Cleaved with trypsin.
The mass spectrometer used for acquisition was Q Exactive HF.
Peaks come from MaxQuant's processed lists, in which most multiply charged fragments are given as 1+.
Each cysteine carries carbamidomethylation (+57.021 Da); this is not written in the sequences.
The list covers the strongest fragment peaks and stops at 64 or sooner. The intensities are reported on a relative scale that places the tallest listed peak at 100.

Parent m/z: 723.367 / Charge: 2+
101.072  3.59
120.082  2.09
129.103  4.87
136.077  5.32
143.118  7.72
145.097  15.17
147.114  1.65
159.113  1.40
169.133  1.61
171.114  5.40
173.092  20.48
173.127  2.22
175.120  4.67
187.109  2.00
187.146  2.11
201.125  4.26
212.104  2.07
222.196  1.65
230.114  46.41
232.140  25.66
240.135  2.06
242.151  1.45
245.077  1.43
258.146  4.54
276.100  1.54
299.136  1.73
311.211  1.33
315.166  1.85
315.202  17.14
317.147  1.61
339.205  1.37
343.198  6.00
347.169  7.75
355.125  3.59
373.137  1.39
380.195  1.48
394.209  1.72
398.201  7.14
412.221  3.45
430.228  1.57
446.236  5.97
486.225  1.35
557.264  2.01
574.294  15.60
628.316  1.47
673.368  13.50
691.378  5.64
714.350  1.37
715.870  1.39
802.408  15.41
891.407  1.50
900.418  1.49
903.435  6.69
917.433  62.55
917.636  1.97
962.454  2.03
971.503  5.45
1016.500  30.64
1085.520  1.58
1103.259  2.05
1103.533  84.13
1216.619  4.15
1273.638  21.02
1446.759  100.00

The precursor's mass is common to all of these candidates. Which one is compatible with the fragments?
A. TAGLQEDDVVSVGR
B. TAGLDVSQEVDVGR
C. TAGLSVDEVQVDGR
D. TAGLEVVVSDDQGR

Answer: C
Matched b and y ion counts: 8 for A, 10 for B, 16 for C and 9 for D.

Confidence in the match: 0.99
Ion assignments: 1103.533 is y10 | 917.433 is y8 | 230.114 is b3 | 1016.500 is y9 | 232.140 is y2 | 1273.638 is y12 | 173.092 is b2 | 315.202 is a4 | 574.294 is y5 | 802.408 is y7 | 145.097 is a2 | 673.368 is y6 | 347.169 is y3 | 143.118 is int(GL-CO) | 343.198 is b4 | 446.236 is y4 | 171.114 is int(GL) | 175.120 is y1 | 258.146 is int(GLS) | 201.125 is int(LS) | 1216.619 is y11 | 101.072 is immonium Q | 412.221 is b5-H2O | 173.127 is int(LS-CO) | 212.104 is b3-H2O | 240.135 is int(GLS-H2O) | 557.264 is y5-NH3 | 187.109 is int(SV) | 1085.520 is y10-H2O | 430.228 is b5 | 628.316 is y12-H2O^2 | 242.151 is int(AGL) | 245.077 is int(DE) | 159.113 is int(SV-CO)